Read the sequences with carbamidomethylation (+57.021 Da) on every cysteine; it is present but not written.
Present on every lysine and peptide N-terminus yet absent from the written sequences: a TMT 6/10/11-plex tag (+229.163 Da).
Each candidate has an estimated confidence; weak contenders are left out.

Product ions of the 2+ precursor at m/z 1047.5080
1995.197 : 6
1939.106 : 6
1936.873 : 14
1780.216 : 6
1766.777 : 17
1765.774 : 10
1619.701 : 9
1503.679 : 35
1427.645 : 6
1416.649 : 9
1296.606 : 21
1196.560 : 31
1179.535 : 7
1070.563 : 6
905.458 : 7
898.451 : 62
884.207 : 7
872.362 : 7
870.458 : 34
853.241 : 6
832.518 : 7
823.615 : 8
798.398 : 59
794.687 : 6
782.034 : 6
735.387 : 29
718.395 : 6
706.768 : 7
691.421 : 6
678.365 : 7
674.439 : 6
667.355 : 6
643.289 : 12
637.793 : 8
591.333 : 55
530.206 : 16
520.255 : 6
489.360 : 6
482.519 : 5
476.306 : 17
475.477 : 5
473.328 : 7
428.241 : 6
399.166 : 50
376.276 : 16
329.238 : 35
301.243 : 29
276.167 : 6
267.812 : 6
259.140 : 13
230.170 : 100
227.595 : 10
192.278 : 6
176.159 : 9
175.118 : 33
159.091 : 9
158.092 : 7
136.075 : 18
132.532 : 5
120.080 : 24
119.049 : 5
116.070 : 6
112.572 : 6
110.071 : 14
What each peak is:
120.080	immonium F
136.075	immonium Y
158.092	y1-NH3
159.091	immonium W
175.118	y1
230.170	cleaved tag
259.140	y2-NH3
276.167	y2
301.243	a1
329.238	b1
399.166	internal PWD
476.306	b2
530.206	internal PWDM
591.333	b3
643.289	internal PWDMI
667.355	y5
678.365	b4
735.387	b5
798.398	y6
870.458	a6
898.451	b6
1179.535	y9-NH3
1196.560	y9
1296.606	b9
1416.649	y11
1427.645	b10
1503.679	y12
1765.774	y14
1766.777	y14 iso1
Best hit: VFDSGYPWDMIFMTR (99%)
Molecular formula: C95[13C]4H141N20[15N]O25S2 | Theoretical neutral mass: 2092.9953 Da | Precursor mass error: +2.9 ppm | Bonds covered: 10 of 14 | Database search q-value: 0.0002 | Protein: Flavin-containing monooxygenase 1 (Fmo1, P50285) | Species: Mus musculus | Observed mass: 2093.001 Da

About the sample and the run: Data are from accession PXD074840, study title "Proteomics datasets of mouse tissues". Sample organism: Mus musculus. The sample: strain: C57BL/6N; sex: male and female mixed in TMT set. Proteolytic enzyme: trypsin. Precursors were fragmented using HCD; instrument: Orbitrap Exploris 240.